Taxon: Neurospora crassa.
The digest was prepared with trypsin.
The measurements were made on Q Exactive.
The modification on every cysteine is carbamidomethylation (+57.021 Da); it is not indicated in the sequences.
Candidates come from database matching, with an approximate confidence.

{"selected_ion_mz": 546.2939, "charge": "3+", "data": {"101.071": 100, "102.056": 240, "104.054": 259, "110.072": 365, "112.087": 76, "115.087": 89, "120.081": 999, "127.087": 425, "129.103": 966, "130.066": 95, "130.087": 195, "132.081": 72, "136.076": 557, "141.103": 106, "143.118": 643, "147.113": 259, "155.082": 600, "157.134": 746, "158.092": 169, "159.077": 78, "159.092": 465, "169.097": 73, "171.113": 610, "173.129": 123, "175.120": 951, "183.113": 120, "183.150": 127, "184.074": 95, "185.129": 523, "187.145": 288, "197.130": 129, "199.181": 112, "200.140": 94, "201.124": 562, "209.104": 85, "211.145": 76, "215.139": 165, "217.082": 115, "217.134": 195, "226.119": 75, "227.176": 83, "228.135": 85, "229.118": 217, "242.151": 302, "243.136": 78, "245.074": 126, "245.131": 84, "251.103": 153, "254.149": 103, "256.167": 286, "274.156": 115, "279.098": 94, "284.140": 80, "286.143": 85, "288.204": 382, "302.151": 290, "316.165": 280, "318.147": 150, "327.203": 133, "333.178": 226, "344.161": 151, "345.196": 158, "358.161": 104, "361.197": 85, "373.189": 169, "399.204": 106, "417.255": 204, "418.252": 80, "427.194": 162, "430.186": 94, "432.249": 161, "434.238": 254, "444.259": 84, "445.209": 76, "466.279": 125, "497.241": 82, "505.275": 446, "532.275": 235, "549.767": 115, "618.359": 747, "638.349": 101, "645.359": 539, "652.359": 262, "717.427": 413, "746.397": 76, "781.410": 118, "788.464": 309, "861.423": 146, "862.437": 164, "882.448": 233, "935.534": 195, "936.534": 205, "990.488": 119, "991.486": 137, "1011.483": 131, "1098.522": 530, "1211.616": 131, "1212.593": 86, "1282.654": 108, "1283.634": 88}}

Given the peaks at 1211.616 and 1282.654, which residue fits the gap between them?
The observed gap, 71.038, agrees with the residue mass of alanine (A), 71.037.

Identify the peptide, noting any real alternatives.
VAAIALSETEWYKR (0.99)

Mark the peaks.
imm. E 102.056
imm. R-NH3 112.087
imm. Y 136.076
a_2 143.118
y_1-NH3 158.092
imm. W 159.092
b_2 171.113
y_1 175.120
b_3 242.151
internal AAI 256.167
internal AAIA 327.203
y_3 466.279
y_7-H2O^2+ 497.241
y_8^2+ 549.767
y_4 652.359
y_5 781.410
y_6 882.448
y_7 1011.483
y_8 1098.522
y_9 1211.616
y_10 1282.654

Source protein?
RNA-binding protein (NCU04273, Q1K795), residues 231 to 244.

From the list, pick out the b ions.
b2 and b3.